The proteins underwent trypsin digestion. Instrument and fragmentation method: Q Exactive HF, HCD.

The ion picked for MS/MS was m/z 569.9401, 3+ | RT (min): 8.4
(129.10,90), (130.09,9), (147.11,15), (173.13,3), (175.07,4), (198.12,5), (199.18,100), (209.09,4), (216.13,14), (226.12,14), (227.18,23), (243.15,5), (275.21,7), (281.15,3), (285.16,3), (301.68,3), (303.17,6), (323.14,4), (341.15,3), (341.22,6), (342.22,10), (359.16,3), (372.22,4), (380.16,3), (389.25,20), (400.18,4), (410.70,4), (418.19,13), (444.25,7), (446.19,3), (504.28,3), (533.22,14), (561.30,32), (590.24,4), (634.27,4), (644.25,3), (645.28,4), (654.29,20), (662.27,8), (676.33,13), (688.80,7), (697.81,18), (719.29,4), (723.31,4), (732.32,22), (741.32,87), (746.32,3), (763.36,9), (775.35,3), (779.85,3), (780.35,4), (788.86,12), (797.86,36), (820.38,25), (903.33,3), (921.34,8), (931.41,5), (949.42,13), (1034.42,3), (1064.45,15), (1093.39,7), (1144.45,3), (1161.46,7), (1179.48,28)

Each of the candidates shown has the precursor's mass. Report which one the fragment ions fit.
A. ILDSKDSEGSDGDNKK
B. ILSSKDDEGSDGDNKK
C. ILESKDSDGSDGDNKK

The answer is B.

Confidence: 0.99
Fragment ions: {"199.18": "a2", "129.10": "y1-18", "741.32": "y14(2+)", "797.86": "y15(2+)", "561.30": "y5", "1179.48": "y11", "820.38": "y8", "227.18": "b2", "732.32": "y14-18(2+)", "654.29": "y12(2+)", "389.25": "y3", "697.81": "y13(2+)", "147.11": "y1", "1064.45": "y10", "216.13": "internal SK", "949.42": "y9", "676.33": "y6", "418.19": "internal SSKD", "788.86": "y15-18(2+)", "130.09": "y1-17", "763.36": "y7", "688.80": "y13-18(2+)", "1161.46": "y11-18", "275.21": "y2", "303.17": "internal SSK", "198.12": "internal SK-18", "931.41": "y9-18", "243.15": "internal NK", "372.22": "y3-17", "590.24": "y11(2+)", "410.70": "y8(2+)", "645.28": "y12-18(2+)", "175.07": "internal SS", "359.16": "internal KDD", "285.16": "internal SSK-18", "281.15": "y5(2+)", "504.28": "y4", "446.19": "internal SKDD"}